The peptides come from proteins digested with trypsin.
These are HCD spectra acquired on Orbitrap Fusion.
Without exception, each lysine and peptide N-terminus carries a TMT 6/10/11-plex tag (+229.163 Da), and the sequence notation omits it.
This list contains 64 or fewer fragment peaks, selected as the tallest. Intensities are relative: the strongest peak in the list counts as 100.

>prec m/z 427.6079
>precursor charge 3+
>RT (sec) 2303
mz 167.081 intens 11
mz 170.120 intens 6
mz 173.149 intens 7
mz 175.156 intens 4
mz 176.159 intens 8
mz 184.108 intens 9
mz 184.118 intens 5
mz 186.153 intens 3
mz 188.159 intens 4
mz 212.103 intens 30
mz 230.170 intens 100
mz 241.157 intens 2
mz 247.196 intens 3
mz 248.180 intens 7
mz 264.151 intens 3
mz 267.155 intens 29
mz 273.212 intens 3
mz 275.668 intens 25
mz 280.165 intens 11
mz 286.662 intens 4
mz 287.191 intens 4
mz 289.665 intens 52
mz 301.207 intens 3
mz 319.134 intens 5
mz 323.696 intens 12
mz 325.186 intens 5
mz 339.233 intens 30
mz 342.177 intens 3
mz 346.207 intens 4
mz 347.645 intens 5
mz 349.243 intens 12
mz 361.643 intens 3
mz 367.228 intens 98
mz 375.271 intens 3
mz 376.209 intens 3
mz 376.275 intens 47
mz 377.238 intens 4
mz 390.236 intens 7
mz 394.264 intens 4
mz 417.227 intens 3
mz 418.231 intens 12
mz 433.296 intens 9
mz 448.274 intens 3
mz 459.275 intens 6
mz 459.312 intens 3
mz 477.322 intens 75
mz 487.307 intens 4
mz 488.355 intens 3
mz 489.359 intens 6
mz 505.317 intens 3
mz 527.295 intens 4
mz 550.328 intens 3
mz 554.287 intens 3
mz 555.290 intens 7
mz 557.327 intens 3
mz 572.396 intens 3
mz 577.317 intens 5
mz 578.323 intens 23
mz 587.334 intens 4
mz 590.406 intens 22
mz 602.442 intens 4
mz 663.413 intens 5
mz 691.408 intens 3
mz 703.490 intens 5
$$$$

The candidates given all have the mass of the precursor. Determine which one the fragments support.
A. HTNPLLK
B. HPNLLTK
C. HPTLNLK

Option B, HPNLLTK. Ion matches (b and y): 5 for A, 10 for B and 4 for C.

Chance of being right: 0.85
Other possibilities: HPNLITK - 0.10
Peaks accounted for (best match):
internal PN-CO	184.108
b1++	184.118
internal PN	212.103
cleaved tag	230.170
y3-NH3++	287.191
b3++	289.665
internal PNL	325.186
a1+	339.233
b4++	346.207
b1+	367.228
y1+	376.275
y2-H2O+	459.312
y2+	477.322
a3+	550.328
y3-H2O+	572.396
b3+	578.323
y3+	590.406
a4+	663.413
b4+	691.408
y4+	703.490